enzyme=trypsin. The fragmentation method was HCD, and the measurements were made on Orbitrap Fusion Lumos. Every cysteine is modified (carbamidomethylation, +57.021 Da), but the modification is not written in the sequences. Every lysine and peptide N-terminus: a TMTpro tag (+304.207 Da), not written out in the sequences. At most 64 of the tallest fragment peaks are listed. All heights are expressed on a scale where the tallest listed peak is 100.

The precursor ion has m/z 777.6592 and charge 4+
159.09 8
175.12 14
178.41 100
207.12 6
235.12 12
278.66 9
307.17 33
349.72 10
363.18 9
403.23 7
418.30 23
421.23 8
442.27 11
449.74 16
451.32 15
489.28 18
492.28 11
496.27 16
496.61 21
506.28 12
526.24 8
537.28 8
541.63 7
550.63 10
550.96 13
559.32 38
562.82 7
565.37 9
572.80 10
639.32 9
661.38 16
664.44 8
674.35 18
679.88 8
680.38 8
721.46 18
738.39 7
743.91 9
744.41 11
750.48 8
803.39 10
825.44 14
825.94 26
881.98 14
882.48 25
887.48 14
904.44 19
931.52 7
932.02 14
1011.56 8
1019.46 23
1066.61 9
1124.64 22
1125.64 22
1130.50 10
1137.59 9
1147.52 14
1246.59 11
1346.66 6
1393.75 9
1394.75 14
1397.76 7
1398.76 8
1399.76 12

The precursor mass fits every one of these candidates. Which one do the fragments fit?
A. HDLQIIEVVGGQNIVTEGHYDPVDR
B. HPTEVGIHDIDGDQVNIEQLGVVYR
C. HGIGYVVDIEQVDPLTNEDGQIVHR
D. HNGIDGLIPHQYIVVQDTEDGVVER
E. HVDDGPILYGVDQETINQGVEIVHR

Answer: D (HNGIDGLIPHQYIVVQDTEDGVVER). Matched b and y ions by option: 2 for A, 2 for B, 3 for C, 25 for D and 3 for E.

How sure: near certain, 99%
Ions assigned:
175.12	y1+
403.23	y3+
559.32	y5+
674.35	y6+
803.39	y7+
904.44	y8+
1019.46	y9+
1147.52	y10+
1246.59	y11+
442.27	b1+
278.66	b2++
307.17	b3++
421.23	b5++
449.74	b6++
1011.56	b7+
506.28	b7++
1124.64	b8+
562.82	b8++
679.88	b10++
743.91	b11++
496.27	b11+++
825.44	b12++
550.63	b12+++
881.98	b13++
931.52	b14++
1130.50	y10-NH3+
207.12	PH-CO internal
235.12	PH internal
363.18	PHQ internal
526.24	PHQY internal
639.32	PHQYI internal
738.39	PHQYIV internal
496.61	b11+++ M+1
550.96	b12+++ M+1
680.38	b10++ M+1
744.41	b11++ M+1
825.94	b12++ M+1
882.48	b13++ M+1
932.02	b14++ M+1
1125.64	b8+ M+1